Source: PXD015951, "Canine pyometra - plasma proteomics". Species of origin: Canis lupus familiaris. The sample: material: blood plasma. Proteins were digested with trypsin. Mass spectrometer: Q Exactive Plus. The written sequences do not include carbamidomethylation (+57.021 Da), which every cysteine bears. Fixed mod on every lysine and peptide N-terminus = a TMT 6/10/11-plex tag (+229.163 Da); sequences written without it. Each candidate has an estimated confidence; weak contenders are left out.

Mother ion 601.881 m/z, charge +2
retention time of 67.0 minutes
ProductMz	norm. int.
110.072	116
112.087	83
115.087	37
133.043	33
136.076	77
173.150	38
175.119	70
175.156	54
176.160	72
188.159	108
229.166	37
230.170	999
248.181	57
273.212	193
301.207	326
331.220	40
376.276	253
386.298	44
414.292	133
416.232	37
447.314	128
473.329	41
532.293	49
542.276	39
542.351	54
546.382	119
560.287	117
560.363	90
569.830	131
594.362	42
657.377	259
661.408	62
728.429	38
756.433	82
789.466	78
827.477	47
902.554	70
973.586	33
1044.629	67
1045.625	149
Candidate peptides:
1) AIQDVAK (confidence 99%)
Molecular formula: C48[13C]8H97N11[15N]2O15 | Monoisotopic mass: 1201.7436 Da | Backbone bonds with an ion: 6 of 6 | Precursor neutral mass: 1201.747 Da | Residues whose order the peaks leave open: none
Matched peaks: tag ion = 230.170; b1 = 301.207; b4 = 657.377; y1 = 376.276; a1 = 273.212; b2 = 414.292; y2 = 447.314; y3 = 546.382; y5 = 789.466; y6 = 902.554; y4 = 661.408; b3 = 542.351; b6 = 827.477; a2 = 386.298